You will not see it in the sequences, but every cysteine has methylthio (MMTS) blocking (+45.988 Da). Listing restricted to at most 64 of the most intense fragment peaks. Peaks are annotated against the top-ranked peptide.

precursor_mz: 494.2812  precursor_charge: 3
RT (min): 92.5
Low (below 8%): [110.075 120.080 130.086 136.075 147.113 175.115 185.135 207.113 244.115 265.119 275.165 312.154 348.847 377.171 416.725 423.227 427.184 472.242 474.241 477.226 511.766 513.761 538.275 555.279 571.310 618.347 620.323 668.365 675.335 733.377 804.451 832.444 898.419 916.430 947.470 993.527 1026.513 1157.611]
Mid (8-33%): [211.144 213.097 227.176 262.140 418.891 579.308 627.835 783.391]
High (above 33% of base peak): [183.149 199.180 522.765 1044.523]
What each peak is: y(1) at 147.113; y(2) at 262.140; y(3) at 377.171; y(5) at 618.347; y(6) at 733.377; y(7) at 832.444; y(7) 2+ at 416.725; y(8) at 947.470; y(8) 2+ at 474.241; y(9) at 1044.523; y(9) 2+ at 522.765; y(10) at 1157.611; y(10) 2+ at 579.308; y(11) 2+ at 627.835; y(11) 3+ at 418.891; b(2) at 227.176; y(1)-NH3 at 130.086; y(4)-H2O at 472.242; y(9)-H2O at 1026.513; y(9)-H2O 2+ at 513.761; a(2) at 199.180; internal-IP-CO at 183.149; internal-IP at 211.144; internal-PDV at 312.154; internal-PLPD at 423.227; internal-PDVD at 427.184; internal-PDVDK at 555.279; internal-PDVDKI at 668.365
Ranking: {"IIPLPDVDKIDDK": "almost certain, 99%"}
PTMs: none
Elemental formula: C67H113N15O22
Theoretical neutral mass: 1479.8185 Da
Precursor mass error: +2.2 ppm
Bonds covered: 10 of 12
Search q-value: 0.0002
Source protein: Troponin (HPBE_LOCUS13122, A0A3P7Z0Z1)
Location: 92-104
Order not fixed by the main ion series: K9-I10

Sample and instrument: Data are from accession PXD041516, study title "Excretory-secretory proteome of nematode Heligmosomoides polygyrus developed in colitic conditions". This sample is of Heligmosomoides polygyrus bakeri origin. The peptides result from digestion with trypsin. The mass spectrometer was LTQ Orbitrap Elite.